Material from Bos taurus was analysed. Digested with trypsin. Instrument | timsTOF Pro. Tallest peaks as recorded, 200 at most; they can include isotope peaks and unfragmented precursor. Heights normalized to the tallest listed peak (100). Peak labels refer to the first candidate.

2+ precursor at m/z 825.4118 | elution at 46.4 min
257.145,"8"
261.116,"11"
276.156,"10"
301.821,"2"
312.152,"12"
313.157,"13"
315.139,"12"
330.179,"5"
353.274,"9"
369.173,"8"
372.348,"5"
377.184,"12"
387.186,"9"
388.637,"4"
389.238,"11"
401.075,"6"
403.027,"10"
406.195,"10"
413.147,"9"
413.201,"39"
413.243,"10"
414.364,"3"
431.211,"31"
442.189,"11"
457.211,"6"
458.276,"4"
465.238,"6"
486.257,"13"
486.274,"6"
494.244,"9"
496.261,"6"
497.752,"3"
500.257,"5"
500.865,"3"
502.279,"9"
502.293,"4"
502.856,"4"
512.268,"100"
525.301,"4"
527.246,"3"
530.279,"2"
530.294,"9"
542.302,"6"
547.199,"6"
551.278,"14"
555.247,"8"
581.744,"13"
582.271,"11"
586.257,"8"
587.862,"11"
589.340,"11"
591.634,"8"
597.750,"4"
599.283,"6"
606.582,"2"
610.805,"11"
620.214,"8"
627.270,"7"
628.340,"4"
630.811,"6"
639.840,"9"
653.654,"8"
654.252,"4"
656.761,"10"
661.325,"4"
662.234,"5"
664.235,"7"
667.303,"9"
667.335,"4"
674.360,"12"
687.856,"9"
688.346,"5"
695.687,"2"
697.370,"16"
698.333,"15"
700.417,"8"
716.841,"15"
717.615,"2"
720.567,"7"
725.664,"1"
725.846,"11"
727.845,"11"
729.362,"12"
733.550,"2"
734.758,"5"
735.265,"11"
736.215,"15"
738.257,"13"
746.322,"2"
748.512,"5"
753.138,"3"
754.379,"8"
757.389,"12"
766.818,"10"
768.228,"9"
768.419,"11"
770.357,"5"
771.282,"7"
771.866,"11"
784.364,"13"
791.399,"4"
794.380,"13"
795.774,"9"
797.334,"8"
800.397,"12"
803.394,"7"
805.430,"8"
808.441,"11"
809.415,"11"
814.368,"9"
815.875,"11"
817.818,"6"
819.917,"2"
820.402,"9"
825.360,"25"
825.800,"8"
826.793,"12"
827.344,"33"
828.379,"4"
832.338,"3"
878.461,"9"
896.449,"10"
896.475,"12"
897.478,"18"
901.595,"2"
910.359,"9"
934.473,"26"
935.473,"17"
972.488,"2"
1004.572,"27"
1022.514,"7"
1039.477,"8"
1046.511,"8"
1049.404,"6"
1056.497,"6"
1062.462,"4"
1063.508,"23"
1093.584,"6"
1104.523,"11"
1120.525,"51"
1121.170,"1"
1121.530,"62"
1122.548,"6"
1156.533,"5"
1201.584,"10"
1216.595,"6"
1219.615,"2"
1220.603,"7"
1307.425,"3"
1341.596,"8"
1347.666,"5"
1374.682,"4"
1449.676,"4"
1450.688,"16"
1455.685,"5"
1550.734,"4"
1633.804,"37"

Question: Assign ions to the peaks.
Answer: [(276.156, "y2"), (389.238, "y3"), (805.430, "y7"), (934.473, "y8"), (1063.508, "y9"), (1120.525, "y10"), (1219.615, "y11"), (1449.676, "y13"), (1550.734, "y14"), (431.211, "b4"), (530.279, "b5"), (1374.682, "b13"), (1201.584, "y11-H2O"), (716.841, "y13-NH3(2+)"), (312.152, "b3-H2O"), (413.201, "b4-H2O"), (512.268, "b5-H2O"), (698.333, "b7-H2O"), (387.186, "ETVG internal"), (935.473, "y8 13C"), (1121.530, "y10 13C")]

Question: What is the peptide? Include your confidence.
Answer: VTETVGEESESILEK [99%]